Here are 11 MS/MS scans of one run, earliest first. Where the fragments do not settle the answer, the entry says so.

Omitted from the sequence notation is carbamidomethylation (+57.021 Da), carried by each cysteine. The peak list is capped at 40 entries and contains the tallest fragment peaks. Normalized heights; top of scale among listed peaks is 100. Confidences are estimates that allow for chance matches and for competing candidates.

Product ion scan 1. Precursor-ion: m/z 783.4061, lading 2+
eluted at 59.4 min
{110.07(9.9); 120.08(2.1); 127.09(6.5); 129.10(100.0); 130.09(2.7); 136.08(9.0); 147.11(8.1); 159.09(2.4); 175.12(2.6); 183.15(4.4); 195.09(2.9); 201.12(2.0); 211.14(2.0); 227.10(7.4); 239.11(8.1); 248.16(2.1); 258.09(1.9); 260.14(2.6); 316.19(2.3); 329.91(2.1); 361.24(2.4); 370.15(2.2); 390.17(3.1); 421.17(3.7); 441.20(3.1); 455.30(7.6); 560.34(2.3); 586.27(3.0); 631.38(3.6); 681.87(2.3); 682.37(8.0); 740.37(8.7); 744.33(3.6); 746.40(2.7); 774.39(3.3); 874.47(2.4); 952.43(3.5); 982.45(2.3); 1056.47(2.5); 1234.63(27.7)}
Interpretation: AMKPEYVDAAQTLK with an M+1 precursor
Reliability: 0.99
Also possible: none
Modifications: none | Source protein: Thioredoxin domain-containing protein (NEMVEDRAFT_v1g104241, A7S4E6) | Location: 275-288 | Measured neutral mass: 1564.798 Da (M+1 peak)
What each peak is: 147.11 is y1; 361.24 is y3; 560.34 is y5; 631.38 is y6; 746.40 is y7; 1234.63 is y11; 681.87 is y12++; 129.10 is y1-H2O; 130.09 is y1-NH3; 774.39 is parent-NH3++; 390.17 is int PEY; 136.08 is Imm-Y; 682.37 is y12++ iso1

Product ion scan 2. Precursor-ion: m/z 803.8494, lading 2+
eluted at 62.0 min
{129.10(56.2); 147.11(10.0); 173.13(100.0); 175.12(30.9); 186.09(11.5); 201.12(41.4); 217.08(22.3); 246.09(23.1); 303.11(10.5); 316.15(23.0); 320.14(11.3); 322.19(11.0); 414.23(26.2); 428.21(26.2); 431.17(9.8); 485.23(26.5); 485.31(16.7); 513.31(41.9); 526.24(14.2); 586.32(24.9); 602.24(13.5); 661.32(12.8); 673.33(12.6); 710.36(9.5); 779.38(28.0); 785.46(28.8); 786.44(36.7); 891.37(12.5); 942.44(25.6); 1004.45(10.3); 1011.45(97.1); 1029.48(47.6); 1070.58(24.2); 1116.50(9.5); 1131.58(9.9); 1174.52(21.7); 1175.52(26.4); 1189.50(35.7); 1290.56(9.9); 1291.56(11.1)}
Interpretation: SLDTCSYNNQTFR with an M+1 precursor
Reliability: 0.99
Also possible: none
Modifications: only the fixed ones | Measured neutral mass: 1605.684 Da (M+1 peak)
What each peak is: 175.12 is y1; 322.19 is y2; 779.38 is y6; 942.44 is y7; 1029.48 is y8; 1189.50 is y9; 1290.56 is y10; 201.12 is b2; 316.15 is b3; 1011.45 is y8-H2O; 173.13 is a2; 217.08 is int DT; 1291.56 is y10 iso1

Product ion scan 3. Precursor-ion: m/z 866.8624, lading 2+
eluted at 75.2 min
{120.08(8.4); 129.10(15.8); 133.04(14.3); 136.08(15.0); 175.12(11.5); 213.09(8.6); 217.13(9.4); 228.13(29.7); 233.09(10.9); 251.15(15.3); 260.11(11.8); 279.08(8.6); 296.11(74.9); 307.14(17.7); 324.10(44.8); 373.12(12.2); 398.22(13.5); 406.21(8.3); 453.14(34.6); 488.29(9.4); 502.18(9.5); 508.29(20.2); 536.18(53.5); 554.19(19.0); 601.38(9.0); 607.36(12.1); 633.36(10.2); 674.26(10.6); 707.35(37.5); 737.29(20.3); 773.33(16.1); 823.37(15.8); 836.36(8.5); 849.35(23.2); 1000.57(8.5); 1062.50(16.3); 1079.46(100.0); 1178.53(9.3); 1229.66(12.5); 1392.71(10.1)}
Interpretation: CYETVPDCPGFVCK with an M+1 precursor
Reliability: 0.99
Also possible: none
Modifications: only the fixed ones | Measured neutral mass: 1731.710 Da (M+1 peak)
What each peak is: 307.14 is y2; 406.21 is y3; 707.35 is y6; 1079.46 is y9; 1178.53 is y10; 324.10 is b2; 453.14 is b3; 554.19 is b4; 129.10 is y1-H2O; 536.18 is b4-H2O; 133.04 is a1; 296.11 is a2; 213.09 is int PD; 260.11 is int VC; 373.12 is int PDC; 674.26 is int PDCPGF; 120.08 is Imm-F; 136.08 is Imm-Y

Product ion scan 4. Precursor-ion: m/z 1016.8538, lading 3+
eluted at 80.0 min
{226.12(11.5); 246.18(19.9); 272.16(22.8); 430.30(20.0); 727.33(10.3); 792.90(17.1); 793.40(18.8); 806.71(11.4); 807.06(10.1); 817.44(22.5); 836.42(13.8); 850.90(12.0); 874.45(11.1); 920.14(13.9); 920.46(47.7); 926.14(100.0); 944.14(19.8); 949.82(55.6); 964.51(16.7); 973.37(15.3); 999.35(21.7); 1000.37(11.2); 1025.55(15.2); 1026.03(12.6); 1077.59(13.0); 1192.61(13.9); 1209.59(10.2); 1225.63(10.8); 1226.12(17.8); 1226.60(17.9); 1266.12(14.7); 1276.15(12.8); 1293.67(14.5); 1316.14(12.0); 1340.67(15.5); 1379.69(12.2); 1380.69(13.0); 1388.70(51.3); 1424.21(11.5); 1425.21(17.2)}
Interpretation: TVAPGATGLDDHLKSPGHTDLFGQSDAIVK with an M+1 precursor
Reliability: 0.90
Also possible: none
Modifications: none | Source protein: Coatomer subunit alpha (NEMVEDRAFT_v1g187173, A7S9A4) | Location: 171-200 | Measured neutral mass: 3047.540 Da (M+1 peak)
What each peak is: 246.18 is y2; 430.30 is y4; 817.44 is y8; 964.51 is y9; 1077.59 is y10; 1192.61 is y11; 1293.67 is y12; 792.90 is y15++; 836.42 is y16++; 1025.55 is y19++; 1225.63 is y23++; 1276.15 is y24++; 1388.70 is y27++; 926.14 is y27+++; 1424.21 is y28++; 949.82 is y28+++; 272.16 is b3; 1379.69 is y27-H2O++; 226.12 is int APG; 793.40 is y15++ iso1

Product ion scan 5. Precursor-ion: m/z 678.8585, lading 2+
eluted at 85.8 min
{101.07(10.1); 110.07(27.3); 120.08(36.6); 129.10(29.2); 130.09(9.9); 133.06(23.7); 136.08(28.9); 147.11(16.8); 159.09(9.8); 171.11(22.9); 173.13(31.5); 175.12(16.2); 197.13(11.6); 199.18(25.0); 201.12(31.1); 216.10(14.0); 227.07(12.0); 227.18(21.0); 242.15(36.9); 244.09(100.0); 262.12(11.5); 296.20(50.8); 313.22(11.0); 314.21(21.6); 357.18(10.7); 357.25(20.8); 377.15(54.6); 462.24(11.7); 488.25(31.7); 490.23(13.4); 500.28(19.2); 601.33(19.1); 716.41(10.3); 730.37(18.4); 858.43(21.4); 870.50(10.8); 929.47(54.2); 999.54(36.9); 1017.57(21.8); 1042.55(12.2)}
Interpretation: DQLPWYHGVLK with an M+1 precursor
Reliability: 0.65
Also possible: none
Measured neutral mass: 1355.702 Da (M+1 peak)
What each peak is: 147.11 is y1; 716.41 is y6; 999.54 is y8; 500.28 is y8++; 244.09 is b2; 357.18 is b3; 129.10 is y1-H2O; 130.09 is y1-NH3; 227.07 is b2-NH3; 490.23 is b8-H2O++; 216.10 is a2; 101.07 is Imm-Q; 110.07 is Imm-H; 136.08 is Imm-Y; 159.09 is Imm-W

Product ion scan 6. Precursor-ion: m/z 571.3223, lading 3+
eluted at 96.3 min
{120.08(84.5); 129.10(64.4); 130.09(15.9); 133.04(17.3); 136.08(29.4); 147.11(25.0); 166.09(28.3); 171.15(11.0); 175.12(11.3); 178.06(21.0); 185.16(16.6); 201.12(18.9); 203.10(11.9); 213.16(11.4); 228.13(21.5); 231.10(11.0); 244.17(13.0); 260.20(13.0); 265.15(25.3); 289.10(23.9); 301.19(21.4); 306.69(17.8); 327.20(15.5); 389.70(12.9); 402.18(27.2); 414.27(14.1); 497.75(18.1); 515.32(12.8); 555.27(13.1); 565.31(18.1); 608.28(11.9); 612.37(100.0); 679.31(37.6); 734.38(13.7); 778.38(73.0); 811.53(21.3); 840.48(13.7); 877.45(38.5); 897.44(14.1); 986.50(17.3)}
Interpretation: CQLIKDLDIPTLGPK with an M+1 precursor
Reliability: 0.99
Also possible: none
Modifications: only the fixed ones | Source protein: Myophilin-like protein (NEMVEDRAFT_v1g203298, A7RWR1) | Location: 131-145 | Measured neutral mass: 1710.945 Da (M+1 peak)
What each peak is: 147.11 is y1; 244.17 is y2; 301.19 is y3; 414.27 is y4; 515.32 is y5; 612.37 is y6; 306.69 is y6++; 840.48 is y8; 289.10 is b2; 402.18 is b3; 986.50 is b8; 129.10 is y1-H2O; 130.09 is y1-NH3; 133.04 is a1; 565.31 is parent-NH3+++

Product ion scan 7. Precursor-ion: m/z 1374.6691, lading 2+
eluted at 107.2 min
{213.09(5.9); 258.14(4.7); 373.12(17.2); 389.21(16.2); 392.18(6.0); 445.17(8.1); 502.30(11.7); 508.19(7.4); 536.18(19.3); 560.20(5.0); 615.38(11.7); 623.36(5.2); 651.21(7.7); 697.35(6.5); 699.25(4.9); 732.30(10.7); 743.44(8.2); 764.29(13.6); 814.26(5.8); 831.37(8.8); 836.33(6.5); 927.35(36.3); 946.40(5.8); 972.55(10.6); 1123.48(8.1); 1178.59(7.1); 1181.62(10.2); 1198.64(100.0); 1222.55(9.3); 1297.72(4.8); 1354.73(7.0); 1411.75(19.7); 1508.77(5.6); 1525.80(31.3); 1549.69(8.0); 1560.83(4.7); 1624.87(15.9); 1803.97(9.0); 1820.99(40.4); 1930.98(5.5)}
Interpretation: YLDPDCYPVVNGGVPETQQLLNQK with an M+1 precursor
Reliability: 0.99
Also possible: none
Modifications: only the fixed ones | Source protein: Aldehyde dehydrogenase domain-containing protein (NEMVEDRAFT_v1g170078, A7SFM8) | Location: 161-184 | Measured neutral mass: 2747.324 Da (M+1 peak)
What each peak is: 389.21 is y3; 502.30 is y4; 615.38 is y5; 743.44 is y6; 972.55 is y8; 1198.64 is y10; 1297.72 is y11; 1354.73 is y12; 1411.75 is y13; 1525.80 is y14; 1624.87 is y15; 1820.99 is y17; 1178.59 is y21++; 392.18 is b3; 764.29 is b6; 927.35 is b7; 1123.48 is b9; 1222.55 is b10; 1549.69 is b14; 258.14 is y2-NH3; 1181.62 is y10-NH3; 1508.77 is y14-NH3; 1803.97 is y17-NH3; 213.09 is int DP; 373.12 is int PDC; 536.18 is int PDCY; 697.35 is int PETQQL; 732.30 is int PDCYPV

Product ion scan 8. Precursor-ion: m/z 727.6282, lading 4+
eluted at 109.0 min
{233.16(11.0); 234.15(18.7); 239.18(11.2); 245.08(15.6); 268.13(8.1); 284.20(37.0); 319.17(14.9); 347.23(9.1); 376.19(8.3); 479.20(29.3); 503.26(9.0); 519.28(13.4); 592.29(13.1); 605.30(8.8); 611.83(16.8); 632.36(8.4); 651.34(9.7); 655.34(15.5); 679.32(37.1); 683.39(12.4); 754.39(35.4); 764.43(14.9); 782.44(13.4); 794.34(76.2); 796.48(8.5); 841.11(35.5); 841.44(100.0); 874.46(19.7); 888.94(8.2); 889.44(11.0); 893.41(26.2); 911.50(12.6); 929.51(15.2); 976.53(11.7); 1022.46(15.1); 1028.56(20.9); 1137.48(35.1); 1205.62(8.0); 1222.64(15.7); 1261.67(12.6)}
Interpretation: GLAEFKPVWIEEPTSPDDVLGHAAISK with an M+1 precursor
Reliability: 0.90
Also possible: none
Modifications: none | Source protein: Mitochondrial enolase superfamily member 1 (NEMVEDRAFT_v1g157829, A7RF96) | Location: 263-289 | Measured neutral mass: 2906.484 Da (M+1 peak)
What each peak is: 234.15 is y2; 347.23 is y3; 683.39 is y7; 1222.64 is y12; 611.83 is y12++; 655.34 is y13++; 754.39 is y15++; 503.26 is y15+++; 1028.56 is b9; 1205.62 is y12-NH3

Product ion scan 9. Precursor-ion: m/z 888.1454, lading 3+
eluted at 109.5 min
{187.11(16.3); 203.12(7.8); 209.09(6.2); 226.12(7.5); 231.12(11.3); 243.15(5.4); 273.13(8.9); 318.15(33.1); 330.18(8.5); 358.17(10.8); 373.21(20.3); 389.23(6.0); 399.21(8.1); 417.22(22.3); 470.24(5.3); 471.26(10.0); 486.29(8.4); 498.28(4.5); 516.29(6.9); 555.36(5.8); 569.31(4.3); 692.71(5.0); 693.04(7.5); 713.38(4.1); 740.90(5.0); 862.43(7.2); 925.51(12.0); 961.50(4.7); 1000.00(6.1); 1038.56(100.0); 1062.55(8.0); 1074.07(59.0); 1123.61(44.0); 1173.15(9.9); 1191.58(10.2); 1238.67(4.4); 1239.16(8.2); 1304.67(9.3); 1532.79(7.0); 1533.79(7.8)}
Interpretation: SVMVVAPEANAIGRPCGVGLEIPGLR
Reliability: 0.90
Also possible: none
Modifications: only the fixed ones | Source protein: Calponin-homology (CH) domain-containing protein (NEMVEDRAFT_v1g239614, A7RNL3) | Location: 2682-2707 | Measured neutral mass: 2661.414 Da
What each peak is: 555.36 is y5; 740.90 is y14++; 925.51 is y18++; 1038.56 is y20++; 1074.07 is y21++; 1123.61 is y22++; 1173.15 is y23++; 1238.67 is y24++; 187.11 is b2; 318.15 is b3; 417.22 is b4; 516.29 is b5; 399.21 is b4-H2O; 498.28 is b5-H2O; 569.31 is b6-H2O; 203.12 is int VM-CO; 231.12 is int VM; 330.18 is int VMV; 1239.16 is y24++ iso1

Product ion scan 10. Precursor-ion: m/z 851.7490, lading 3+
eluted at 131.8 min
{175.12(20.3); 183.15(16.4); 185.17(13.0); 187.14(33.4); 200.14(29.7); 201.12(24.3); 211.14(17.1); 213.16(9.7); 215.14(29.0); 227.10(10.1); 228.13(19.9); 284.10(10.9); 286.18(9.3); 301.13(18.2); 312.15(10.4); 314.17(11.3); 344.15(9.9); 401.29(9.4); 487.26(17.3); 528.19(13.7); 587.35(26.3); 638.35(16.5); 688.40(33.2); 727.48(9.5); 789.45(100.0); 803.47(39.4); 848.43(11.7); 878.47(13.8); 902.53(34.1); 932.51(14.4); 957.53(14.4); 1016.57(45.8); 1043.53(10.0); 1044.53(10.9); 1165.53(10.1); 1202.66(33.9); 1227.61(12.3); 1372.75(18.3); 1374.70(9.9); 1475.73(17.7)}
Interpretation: TLATCSADCTVGLWNITTGELLR with an M+1 precursor
Reliability: 0.90
Also possible: none
Modifications: only the fixed ones | Source protein: Uncharacterized protein (NEMVEDRAFT_v1g239206, A7RLU2) | Location: 88-110 | Measured neutral mass: 2552.225 Da (M+1 peak)
What each peak is: 175.12 is y1; 401.29 is y3; 587.35 is y5; 688.40 is y6; 789.45 is y7; 902.53 is y8; 1016.57 is y9; 1202.66 is y10; 1372.75 is y12; 215.14 is b2; 286.18 is b3; 187.14 is a2; 200.14 is int NI-CO; 201.12 is int TV; 228.13 is int NI; 301.13 is int WN

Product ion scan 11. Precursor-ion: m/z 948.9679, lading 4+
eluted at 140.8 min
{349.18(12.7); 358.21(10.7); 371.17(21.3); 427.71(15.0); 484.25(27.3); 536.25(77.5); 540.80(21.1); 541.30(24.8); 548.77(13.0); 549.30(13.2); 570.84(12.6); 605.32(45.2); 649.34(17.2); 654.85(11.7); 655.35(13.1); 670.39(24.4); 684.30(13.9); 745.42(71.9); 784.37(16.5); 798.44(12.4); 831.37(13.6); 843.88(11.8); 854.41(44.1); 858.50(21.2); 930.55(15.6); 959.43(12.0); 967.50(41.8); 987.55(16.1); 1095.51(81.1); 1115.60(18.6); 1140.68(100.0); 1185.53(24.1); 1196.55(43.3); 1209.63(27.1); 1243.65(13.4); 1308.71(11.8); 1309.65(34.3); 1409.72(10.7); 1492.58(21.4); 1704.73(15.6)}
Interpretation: IGHFAEAQILEVLGVDMVDESEVLTPADDANHIDK with an M+2 precursor
Reliability: 0.90
Also possible: none
Modifications: none | Source protein: pyridoxal 5'-phosphate synthase (glutamine hydrolyzing) (NEMVEDRAFT_v1g194582, A7SXL5) | Location: 119-153 | Measured neutral mass: 3791.842 Da (M+2 peak)
What each peak is: 349.18 is y6++; 1095.51 is y10; 1196.55 is y11; 1309.65 is y12; 1185.53 is y22++; 854.41 is b8; 427.71 is b8++; 967.50 is b9; 484.25 is b9++; 540.80 is b10++; 1209.63 is b11; 605.32 is b11++; 654.85 is b12++; 541.30 is b10++ iso1; 655.35 is b12++ iso1

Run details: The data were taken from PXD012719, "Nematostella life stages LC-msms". The sample was prepared from Nematostella vectensis. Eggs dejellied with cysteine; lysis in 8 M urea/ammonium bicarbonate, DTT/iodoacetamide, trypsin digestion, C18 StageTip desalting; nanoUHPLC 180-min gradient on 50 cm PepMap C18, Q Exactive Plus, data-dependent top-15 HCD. The proteins underwent trypsin digestion. Ion dissociation was performed by HCD.